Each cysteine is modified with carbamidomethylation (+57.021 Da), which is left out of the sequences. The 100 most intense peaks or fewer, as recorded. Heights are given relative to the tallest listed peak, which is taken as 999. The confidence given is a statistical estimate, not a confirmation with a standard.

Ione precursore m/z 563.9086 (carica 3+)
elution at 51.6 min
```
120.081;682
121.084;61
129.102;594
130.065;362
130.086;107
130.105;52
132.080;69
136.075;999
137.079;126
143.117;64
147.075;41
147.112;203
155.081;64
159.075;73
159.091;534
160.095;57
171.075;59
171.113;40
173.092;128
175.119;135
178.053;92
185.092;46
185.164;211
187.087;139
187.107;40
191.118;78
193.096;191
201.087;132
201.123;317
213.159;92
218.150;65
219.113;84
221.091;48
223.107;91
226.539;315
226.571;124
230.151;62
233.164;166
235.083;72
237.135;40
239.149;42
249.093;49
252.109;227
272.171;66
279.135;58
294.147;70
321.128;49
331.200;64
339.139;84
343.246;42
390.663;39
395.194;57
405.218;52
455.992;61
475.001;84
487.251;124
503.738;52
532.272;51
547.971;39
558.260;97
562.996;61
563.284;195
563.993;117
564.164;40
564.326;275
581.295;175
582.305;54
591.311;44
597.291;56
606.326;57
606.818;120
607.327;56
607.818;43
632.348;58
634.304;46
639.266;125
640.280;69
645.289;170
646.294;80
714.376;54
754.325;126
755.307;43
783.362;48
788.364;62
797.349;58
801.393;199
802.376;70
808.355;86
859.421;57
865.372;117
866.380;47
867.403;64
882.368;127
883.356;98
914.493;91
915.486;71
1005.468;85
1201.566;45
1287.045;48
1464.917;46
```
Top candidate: NHSWGGWGYSYTM(ox)K
Probability: 99%
Alternative assignments: none close
Elemental formula: C77H100N20O22S; Calculated monoisotopic mass: 1688.7042 Da; Explained intensity: 37%; Bonds covered: 10 of 13; Precursor neutral mass: 1688.704 Da; Termini: one end was not made by the enzyme
Peak identities: [(147.112, "y1+"), (294.147, "y2+"), (395.194, "y3+"), (558.260, "y4+"), (645.289, "y5+"), (808.355, "y6+"), (865.372, "y7+"), (252.109, "b2+"), (339.139, "b3+"), (639.266, "b6+"), (882.368, "b8+"), (129.102, "y1-H2O+"), (130.086, "y1-NH3+"), (230.151, "y2-CH4SO+"), (581.295, "y5-CH4SO+"), (235.083, "b2-NH3+"), (321.128, "b3-H2O+"), (136.075, "imm Y"), (159.091, "imm W"), (130.105, "y1-H2O+ 13C"), (137.079, "imm Y 13C"), (160.095, "imm W 13C"), (646.294, "y5+ 13C"), (866.380, "y7+ 13C")]

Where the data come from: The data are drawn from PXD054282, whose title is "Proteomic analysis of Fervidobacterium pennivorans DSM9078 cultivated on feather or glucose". Biological source: Fervidobacterium pennivorans DSM 9078. Sample details: strain: DSM 9078; genome: CP003260. The peptides result from digestion with trypsin. The mass spectrometer was Orbitrap Exploris 480.